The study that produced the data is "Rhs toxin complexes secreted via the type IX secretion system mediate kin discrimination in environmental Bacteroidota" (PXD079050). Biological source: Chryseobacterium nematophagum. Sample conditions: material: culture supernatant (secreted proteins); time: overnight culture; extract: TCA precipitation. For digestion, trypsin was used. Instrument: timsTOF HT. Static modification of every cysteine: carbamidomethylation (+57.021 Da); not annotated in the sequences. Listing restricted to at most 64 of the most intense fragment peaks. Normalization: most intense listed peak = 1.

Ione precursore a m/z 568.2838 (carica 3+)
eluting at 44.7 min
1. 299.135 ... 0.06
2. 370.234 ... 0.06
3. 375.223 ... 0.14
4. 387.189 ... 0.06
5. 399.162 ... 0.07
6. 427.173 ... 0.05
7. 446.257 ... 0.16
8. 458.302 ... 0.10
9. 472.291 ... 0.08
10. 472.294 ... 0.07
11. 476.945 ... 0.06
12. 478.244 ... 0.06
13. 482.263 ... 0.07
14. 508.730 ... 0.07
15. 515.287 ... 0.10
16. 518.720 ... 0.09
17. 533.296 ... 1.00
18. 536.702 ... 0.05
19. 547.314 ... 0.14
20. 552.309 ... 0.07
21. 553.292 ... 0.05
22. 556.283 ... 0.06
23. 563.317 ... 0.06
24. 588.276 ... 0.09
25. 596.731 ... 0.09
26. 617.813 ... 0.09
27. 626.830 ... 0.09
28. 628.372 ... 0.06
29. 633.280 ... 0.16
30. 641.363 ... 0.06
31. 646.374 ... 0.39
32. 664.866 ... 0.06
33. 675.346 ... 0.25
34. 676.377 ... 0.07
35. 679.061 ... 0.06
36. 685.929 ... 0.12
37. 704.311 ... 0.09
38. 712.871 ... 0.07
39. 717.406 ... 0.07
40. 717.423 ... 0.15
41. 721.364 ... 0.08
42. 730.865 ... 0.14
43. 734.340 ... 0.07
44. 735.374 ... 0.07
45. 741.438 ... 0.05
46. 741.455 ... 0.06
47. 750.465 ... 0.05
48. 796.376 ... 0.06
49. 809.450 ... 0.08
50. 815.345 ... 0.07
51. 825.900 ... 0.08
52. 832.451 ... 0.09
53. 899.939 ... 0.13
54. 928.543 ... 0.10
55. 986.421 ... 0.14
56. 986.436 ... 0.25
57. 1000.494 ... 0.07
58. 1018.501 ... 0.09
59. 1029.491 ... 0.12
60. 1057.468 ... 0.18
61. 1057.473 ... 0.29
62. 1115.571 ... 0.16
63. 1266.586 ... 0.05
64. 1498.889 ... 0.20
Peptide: [Gln->pyro-Glu]-QLEPHPWDALSADLK, probability 0.99
Modified residues: cyclisation to pyroglutamate on the N-terminus | Formula: C78H115N19O24 | Matched intensity: 52% | Cleavages seen: 10 of 14 | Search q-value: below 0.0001 | Organism: Chryseobacterium nematophagum | Measured neutral mass: 1701.830 Da
Fragment matches: 375.223 y3, 387.189 int(DALS), 446.257 y4, 515.287 y5-H2O, 533.296 y5, 588.276 b5, 617.813 y11-H2O(2+), 626.830 y11(2+), 628.372 y6-H2O, 633.280 int(PHPWD), 646.374 y6, 675.346 y12(2+), 704.311 int(PHPWDA), 717.406 y7, 730.865 y13-H2O(2+), 832.451 y8, 986.436 b8, 1000.494 y9-H2O, 1018.501 y9, 1057.473 b9, 1115.571 y10